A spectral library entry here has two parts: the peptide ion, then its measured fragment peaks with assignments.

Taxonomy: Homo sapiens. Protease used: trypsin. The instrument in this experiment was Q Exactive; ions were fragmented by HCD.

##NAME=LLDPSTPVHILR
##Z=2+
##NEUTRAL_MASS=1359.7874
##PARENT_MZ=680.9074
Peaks
120.082 : 25
129.103 : 37
130.087 : 10
136.077 : 21
147.114 : 13
155.083 : 10
157.109 : 10 <y1-H2O>
158.093 : 10 <y1-NH3>
167.083 : 14 <int. PS-H2O>
173.130 : 49
175.121 : 79 <y1>
185.093 : 19 <int. PS>
199.182 : 56 <a2>
200.141 : 9
201.125 : 38
213.089 : 15 <int. DP>
227.177 : 25 <b2>
235.647 : 11
268.131 : 22
270.159 : 16
272.136 : 12
272.172 : 11
282.110 : 12
285.182 : 11
320.699 : 11
338.147 : 9
342.204 : 17 <b3>
367.739 : 12 <y6++>
392.231 : 20
409.259 : 16 <y7-H2O++>
444.262 : 18
499.302 : 10
507.809 : 24
510.310 : 38 <y9++>
515.298 : 10
538.354 : 19 <y4>
601.298 : 18
649.335 : 12
652.351 : 14
654.003 : 9
659.005 : 11
659.341 : 15
698.397 : 12
702.339 : 9
729.885 : 13
730.386 : 16
734.472 : 100 <y6>
789.398 : 11
817.436 : 9
835.526 : 17 <y7>
902.465 : 13
922.551 : 32 <y8>
937.486 : 10
959.490 : 11
959.993 : 17
967.503 : 26
972.497 : 14
991.442 : 26
1019.608 : 98 <y9>
1031.504 : 19
1060.464 : 9
1134.640 : 23 <y10>
1135.627 : 14
1149.546 : 13
//
Confidence: 99%

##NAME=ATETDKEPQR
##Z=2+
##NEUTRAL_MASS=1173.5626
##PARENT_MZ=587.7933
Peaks
129.103 : 47
130.087 : 6
138.232 : 6
145.098 : 22 <a2>
155.082 : 29 <b2-H2O>
173.093 : 22 <b2>
175.120 : 43 <y1>
185.094 : 6
192.944 : 10
192.966 : 8
192.992 : 11
193.013 : 9
193.034 : 11
193.052 : 11
193.070 : 10
193.086 : 8
193.103 : 10
193.146 : 6
199.110 : 6
203.104 : 10
213.088 : 7
226.120 : 7 <int. PQ>
284.126 : 22 <b3-H2O>
288.383 : 7
383.203 : 7 <y3-NH3>
400.232 : 100 <y3>
437.229 : 22 <y7++>
476.326 : 7
476.437 : 10
476.523 : 14
476.621 : 21
476.699 : 18
476.767 : 12
476.833 : 11
476.891 : 8
486.698 : 11
487.191 : 7
488.941 : 17
489.003 : 9
489.191 : 7
489.267 : 8
492.743 : 22 <y8-H2O++>
500.204 : 9 <b5-H2O>
500.691 : 8
501.751 : 12 <y8++>
518.221 : 8
520.199 : 7
529.281 : 37 <y4>
530.277 : 8
552.274 : 27 <y9++>
552.775 : 32 <y9++ isotope>
578.787 : 29 <parent-H2O++>
654.891 : 8
657.375 : 61 <y5>
735.188 : 11
735.309 : 15
755.389 : 7
772.400 : 45 <y6>
873.449 : 47 <y7>
933.976 : 9
934.608 : 9
943.569 : 6
984.475 : 8 <y8-H2O>
1002.492 : 38 <y8>
//
Confidence: 99%

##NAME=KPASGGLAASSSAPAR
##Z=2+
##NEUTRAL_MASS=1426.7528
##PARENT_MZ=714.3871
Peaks
129.103 : 37
141.103 : 11
175.120 : 39 <y1>
191.269 : 12
191.305 : 10
191.336 : 35
191.361 : 15
191.386 : 15
191.407 : 19
191.427 : 17
191.446 : 14
191.465 : 11
191.670 : 11
191.685 : 14
191.701 : 11
191.716 : 12
226.157 : 37 <b2>
256.131 : 13 <int. PAS>
279.184 : 42 <b3-H2O>
297.194 : 11 <b3>
326.184 : 30 <y3-NH3>
343.212 : 10 <y3>
472.387 : 12
472.480 : 17
472.594 : 27
472.667 : 32
472.743 : 13
472.818 : 9
473.214 : 11
473.401 : 16
473.457 : 13
473.511 : 12
489.329 : 16
489.394 : 35
489.536 : 11
489.616 : 10
588.311 : 13 <y6>
623.336 : 33
637.255 : 10
650.345 : 37 <y15++>
650.842 : 48 <y15++ isotope>
675.346 : 41 <y7>
705.384 : 66 <parent-H2O++>
705.881 : 70 <parent-NH3++>
706.867 : 13
716.345 : 40
735.035 : 10
735.162 : 31
746.389 : 49 <y8>
753.420 : 11
817.418 : 77 <y9>
926.288 : 16
926.495 : 14
930.495 : 16
968.234 : 10
987.529 : 18 <y11>
988.535 : 18 <y11 isotope>
1044.550 : 48 <y12>
1058.912 : 11
1131.582 : 100 <y13>
1202.632 : 68 <y14>
1204.642 : 14
1299.673 : 71 <y15>
1419.613 : 11
//
Confidence: 99%